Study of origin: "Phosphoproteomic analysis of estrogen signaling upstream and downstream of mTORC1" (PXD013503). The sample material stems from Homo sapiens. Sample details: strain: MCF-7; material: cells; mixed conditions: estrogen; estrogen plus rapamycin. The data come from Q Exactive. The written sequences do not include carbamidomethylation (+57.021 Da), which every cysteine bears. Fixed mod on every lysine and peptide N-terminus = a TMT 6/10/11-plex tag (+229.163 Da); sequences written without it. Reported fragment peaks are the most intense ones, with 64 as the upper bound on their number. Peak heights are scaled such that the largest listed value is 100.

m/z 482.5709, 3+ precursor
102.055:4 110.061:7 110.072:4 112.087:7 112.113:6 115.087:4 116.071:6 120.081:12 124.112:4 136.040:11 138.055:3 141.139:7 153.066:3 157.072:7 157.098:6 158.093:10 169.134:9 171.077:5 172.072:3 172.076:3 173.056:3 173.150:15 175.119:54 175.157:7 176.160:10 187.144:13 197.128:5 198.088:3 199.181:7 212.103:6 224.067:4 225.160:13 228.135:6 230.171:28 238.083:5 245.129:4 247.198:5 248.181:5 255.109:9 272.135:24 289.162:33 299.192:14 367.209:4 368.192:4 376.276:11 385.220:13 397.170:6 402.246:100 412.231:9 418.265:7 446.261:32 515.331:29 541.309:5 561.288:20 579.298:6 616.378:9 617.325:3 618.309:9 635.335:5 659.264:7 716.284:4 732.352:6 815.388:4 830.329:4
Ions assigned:
| m/z | ion |
|---|---|
| 112.087 | imm. R-NH3 |
| 120.081 | imm. F |
| 158.093 | y1-NH3+ |
| 172.072 | int GN |
| 173.056 | int DG |
| 175.119 | y1+ |
| 228.135 | int LN |
| 230.171 | whole tag |
| 272.135 | y2-NH3+ |
| 289.162 | y2+ |
| 385.220 | y3-NH3+ |
| 397.170 | b1+ |
| 402.246 | y3+ |
| 446.261 | b2-H3PO4+ |
| 515.331 | y4+ |
| 561.288 | b3-H3PO4+ |
| 616.378 | y5+ |
| 618.309 | b4-H3PO4+ |
| 659.264 | b3+ |
| 716.284 | b4+ |
| 732.352 | b5-H3PO4+ |
| 830.329 | b5+ |
Match: S(ph)FDGNTLLNR (confident, 99%)
PTMs: phosphorylation on S1
From protein: Tyrosine-protein phosphatase non-receptor type 12 (PTPN12, Q05209)
Protein positions: 449-458
Precursor neutral mass: 1444.691 Da
Residues the ladder does not order: F2-D3